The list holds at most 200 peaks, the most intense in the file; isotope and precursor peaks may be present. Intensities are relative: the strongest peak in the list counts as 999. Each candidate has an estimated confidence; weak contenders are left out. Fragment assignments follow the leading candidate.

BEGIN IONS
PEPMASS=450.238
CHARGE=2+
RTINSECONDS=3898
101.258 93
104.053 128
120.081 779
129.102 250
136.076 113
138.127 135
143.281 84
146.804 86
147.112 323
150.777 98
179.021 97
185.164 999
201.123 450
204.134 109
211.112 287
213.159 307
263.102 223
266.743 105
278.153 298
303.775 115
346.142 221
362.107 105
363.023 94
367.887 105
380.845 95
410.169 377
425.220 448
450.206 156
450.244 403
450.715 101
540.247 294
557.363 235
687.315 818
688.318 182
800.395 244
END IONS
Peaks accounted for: 147.112 [y1+ +K]; 278.153 [y2+ +M]; 425.220 [y3+ +F]; 540.247 [y4+ +D]; 687.315 [y5+ +F]; 800.395 [y6+ +L]; 213.159 [b2+ +VL]; 129.102 [y1-H2O+]; 185.164 [a2+]; 263.102 [internal FD]; 410.169 [internal FDF]; 104.053 [immonium M]; 120.081 [immonium F]; 688.318 [y5+ isotope]
Putative peptide: VLFDFMK (confident, 99%)
Mods: none
Molecular formula: C44H66N8O10S
Explained intensity: 63%
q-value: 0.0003
Protein: Uncharacterized protein LOC116300079 (LOC116300079, A0A6P8IBK3)
Order not fixed by the main ion series: none

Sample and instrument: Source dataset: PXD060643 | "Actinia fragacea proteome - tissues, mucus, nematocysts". Derived from Actinia fragacea. The digestion used trypsin. Which instrument? Q Exactive HF.